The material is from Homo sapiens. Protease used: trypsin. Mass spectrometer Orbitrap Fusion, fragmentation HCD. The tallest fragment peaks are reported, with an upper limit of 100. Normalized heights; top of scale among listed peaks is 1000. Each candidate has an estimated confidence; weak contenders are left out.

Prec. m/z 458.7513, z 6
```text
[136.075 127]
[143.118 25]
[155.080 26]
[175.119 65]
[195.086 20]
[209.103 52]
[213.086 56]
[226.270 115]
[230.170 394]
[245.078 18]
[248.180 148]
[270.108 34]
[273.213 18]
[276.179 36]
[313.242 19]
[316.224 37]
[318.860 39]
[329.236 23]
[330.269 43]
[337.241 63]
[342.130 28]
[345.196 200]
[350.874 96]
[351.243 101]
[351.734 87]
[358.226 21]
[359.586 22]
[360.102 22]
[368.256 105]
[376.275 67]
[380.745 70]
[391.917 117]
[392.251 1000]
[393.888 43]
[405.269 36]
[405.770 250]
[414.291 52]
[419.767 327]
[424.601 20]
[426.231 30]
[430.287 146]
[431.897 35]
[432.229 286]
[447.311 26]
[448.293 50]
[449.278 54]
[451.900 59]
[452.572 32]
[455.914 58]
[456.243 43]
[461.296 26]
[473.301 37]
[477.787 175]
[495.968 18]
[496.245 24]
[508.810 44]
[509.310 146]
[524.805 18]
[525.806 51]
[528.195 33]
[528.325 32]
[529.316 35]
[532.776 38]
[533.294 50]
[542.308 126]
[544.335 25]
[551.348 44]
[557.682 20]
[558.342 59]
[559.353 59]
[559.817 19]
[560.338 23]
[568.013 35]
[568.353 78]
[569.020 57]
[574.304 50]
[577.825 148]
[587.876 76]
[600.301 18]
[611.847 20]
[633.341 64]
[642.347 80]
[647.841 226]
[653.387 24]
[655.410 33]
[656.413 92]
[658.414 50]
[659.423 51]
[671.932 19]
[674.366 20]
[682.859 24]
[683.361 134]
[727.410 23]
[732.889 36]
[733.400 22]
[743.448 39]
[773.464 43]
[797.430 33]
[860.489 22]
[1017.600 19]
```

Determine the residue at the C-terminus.
That is arginine (R).

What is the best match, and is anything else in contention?
(tmt)-NK(tmt)HPDEDAVEAEGHEVK(tmt)R
Confidence: 0.99

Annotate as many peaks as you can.
m/z 230.170: whole tag
m/z 419.767: b3++
m/z 432.229: b7+++
m/z 647.841: b7++
m/z 477.787: y6++
m/z 577.825: y8++
m/z 683.361: b8++
m/z 542.308: y7++
m/z 351.243: b2++
m/z 350.874: b5+++
m/z 642.347: y9++
m/z 380.745: y4++
m/z 175.119: y1+
m/z 633.341: y9-H2O++
m/z 455.914: b8+++
m/z 449.278: y5++
m/z 525.806: b5++
m/z 393.888: b6+++
m/z 318.860: y6+++
m/z 316.224: y3++
m/z 732.889: b9++
m/z 528.195: internal PDEDA
m/z 342.130: internal PDE
m/z 360.102: internal DED

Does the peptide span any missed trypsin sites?
2, after K2 and K17.